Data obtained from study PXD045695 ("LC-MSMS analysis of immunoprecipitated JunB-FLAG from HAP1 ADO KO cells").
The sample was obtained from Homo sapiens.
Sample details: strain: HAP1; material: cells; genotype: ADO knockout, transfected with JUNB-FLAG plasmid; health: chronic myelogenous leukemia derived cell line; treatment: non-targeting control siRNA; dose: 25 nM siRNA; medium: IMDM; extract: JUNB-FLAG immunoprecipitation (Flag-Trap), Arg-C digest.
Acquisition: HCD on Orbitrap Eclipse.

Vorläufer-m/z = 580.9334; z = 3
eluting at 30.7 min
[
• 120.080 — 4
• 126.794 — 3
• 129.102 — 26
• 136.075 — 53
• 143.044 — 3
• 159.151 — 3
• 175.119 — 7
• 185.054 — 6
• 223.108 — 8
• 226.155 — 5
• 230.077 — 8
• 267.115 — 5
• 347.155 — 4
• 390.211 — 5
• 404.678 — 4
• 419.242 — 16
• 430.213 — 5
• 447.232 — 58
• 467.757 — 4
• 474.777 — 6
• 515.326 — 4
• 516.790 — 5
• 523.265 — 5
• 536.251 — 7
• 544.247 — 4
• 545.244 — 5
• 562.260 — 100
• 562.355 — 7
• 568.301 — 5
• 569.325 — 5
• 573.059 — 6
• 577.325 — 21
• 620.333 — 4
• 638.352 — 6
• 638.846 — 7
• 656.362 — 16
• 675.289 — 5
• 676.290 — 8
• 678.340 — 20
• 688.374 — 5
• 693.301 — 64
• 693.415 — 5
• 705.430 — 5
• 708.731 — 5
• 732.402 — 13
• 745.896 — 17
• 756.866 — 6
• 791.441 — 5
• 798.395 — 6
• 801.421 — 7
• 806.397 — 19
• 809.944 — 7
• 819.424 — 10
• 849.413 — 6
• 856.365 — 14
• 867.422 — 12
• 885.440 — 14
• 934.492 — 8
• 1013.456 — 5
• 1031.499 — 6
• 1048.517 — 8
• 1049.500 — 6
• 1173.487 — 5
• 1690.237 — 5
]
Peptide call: DNPKIETSYMDGTNR
Confidence in the match: firm
Mods: none | Elemental formula: C71H113N21O28S | Mass error: -0.1 ppm | Matched intensity: 53% | Protein match: Nidogen-1 (NID1, P14543) | Precursor neutral mass: 1739.778 Da | Stretches of unproven order: D1-N2, P3-I5, E6-T7, T13-N14
Ion assignments: 136.075 -> imm(Y); 175.119 -> y1; 226.155 -> int. PK; 230.077 -> b2; 347.155 -> y6(2+); 390.211 -> y3; 447.232 -> y4; 544.247 -> y5-H2O; 562.260 -> y5; 656.362 -> int. PKIETS; 675.289 -> y6-H2O; 676.290 -> b12(2+); 693.301 -> y6; 798.395 -> b7; 856.365 -> y7; 867.422 -> b8-H2O; 885.440 -> b8; 1173.487 -> y10